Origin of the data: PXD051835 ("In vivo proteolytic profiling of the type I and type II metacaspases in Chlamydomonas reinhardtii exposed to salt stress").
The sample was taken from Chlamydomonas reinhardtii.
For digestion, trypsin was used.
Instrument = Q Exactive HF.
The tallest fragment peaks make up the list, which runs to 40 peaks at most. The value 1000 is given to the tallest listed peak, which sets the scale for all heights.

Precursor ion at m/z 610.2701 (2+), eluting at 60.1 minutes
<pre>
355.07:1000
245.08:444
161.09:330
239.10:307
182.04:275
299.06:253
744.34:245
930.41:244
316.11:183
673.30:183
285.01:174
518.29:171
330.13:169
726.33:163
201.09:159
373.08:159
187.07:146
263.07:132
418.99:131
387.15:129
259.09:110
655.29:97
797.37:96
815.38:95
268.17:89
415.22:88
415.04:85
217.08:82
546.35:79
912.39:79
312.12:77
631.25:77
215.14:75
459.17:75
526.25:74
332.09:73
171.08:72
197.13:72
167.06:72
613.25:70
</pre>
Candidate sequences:
* LTAEEEAADEAA [high]
Elemental formula: C49H78N12O24 | Error: +0.4 ppm | Share of listed intensity explained: 39% | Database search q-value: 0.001 | Protein match: MEKHLA domain-containing protein (CHLRE_17g721650v5, A0A2K3CQC0) | Position in protein: 771-782 | Residues the ladder does not order: L1-T2, A3-E4
Fragment matches:
- 161.09: y2
- 197.13: b2-18
- 215.14: b2
- 268.17: b3-18
- 312.12: internal AEE-18
- 316.11: internal ADE
- 330.13: internal AEE
- 387.15: y4-18
- 415.22: b4
- 459.17: internal AEEE
- 526.25: b5-18
- 655.29: b6-18
- 673.30: b6
- 726.33: b7-18
- 744.34: b7
- 797.37: b8-18
- 815.38: b8
- 912.39: b9-18
- 930.41: b9